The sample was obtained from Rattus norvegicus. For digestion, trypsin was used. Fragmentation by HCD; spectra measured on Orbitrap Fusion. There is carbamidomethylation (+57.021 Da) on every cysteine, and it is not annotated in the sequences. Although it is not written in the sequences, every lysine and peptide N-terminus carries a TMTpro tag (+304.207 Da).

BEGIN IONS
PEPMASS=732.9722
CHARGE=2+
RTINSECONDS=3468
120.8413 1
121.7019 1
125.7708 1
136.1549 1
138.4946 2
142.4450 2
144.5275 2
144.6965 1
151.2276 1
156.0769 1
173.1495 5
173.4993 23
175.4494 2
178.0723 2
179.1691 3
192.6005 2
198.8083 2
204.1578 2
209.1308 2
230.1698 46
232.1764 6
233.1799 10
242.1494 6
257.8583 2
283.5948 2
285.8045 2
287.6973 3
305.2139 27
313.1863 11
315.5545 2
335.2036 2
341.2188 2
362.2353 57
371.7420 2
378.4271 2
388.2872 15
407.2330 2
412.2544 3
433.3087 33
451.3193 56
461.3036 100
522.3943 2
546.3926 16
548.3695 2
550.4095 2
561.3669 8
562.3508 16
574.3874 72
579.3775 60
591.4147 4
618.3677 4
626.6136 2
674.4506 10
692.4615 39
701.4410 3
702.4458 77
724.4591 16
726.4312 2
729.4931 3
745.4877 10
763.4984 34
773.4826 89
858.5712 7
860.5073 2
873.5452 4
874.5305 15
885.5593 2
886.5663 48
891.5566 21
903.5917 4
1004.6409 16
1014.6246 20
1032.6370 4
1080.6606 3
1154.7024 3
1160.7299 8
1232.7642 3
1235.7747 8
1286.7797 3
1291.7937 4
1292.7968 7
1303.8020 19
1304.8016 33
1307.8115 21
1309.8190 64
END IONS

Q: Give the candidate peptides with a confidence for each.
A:
1. GVIQAIQK: 0.99

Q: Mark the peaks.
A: 242.1494 internal IQ; 305.2139 cleaved tag; 313.1863 internal IQA; 341.2188 internal VIQ; 362.2353 b1; 412.2544 internal VIQA; 433.3087 a2; 451.3193 y1; 461.3036 b2; 546.3926 a3; 561.3669 y2-H2O; 562.3508 y2-NH3; 574.3874 b3; 579.3775 y2; 674.4506 y3-H2O; 692.4615 y3; 702.4458 b4; 724.4591 prec-NH3 2+; 745.4877 y4-H2O; 763.4984 y4; 773.4826 b5; 858.5712 a6; 874.5305 y5-NH3; 886.5663 b6; 891.5566 y5; 1004.6409 y6; 1014.6246 b7

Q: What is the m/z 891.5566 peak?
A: m/z 891.5566 = y5; the last 5 residues (QAIQK), charge 1+.

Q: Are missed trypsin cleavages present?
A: No.

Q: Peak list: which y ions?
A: y1, y2, y3, y4, y5 and y6.